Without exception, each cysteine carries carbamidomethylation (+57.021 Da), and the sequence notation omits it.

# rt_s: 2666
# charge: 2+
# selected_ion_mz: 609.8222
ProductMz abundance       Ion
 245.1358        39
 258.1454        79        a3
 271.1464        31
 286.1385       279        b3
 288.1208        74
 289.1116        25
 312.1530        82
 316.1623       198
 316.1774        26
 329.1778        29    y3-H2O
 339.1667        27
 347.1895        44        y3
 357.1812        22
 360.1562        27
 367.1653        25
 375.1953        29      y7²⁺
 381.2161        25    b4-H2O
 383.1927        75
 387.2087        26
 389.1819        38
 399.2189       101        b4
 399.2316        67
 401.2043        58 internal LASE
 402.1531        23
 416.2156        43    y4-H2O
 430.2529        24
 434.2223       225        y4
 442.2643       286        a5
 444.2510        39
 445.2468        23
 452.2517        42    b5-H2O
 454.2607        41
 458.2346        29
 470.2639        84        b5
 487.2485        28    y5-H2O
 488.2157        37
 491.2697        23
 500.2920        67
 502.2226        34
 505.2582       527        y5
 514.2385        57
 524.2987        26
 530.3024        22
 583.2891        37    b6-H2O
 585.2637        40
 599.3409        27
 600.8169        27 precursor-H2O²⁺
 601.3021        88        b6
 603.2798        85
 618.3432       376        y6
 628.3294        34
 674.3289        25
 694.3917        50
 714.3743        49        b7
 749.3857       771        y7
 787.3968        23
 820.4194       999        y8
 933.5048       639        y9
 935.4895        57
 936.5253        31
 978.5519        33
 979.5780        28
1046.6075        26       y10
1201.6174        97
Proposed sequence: DGILAMLASEAK
Est. probability: 0.99
PTMs: none | Molecular formula: C52H91N13O18S | Error: -2.2 ppm | Matched intensity: 74% | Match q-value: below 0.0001 | Protein match: DNA topoisomerase 4 subunit A (parC, O54478)

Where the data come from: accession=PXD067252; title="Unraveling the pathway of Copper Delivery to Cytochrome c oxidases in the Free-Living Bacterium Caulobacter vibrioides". The origin of the sample is Caulobacter vibrioides NA1000. Experimental condition: strain: NA1000; material: whole cells. The protein sample was treated with trypsin for digestion. The instrument in this experiment was timsTOF Pro.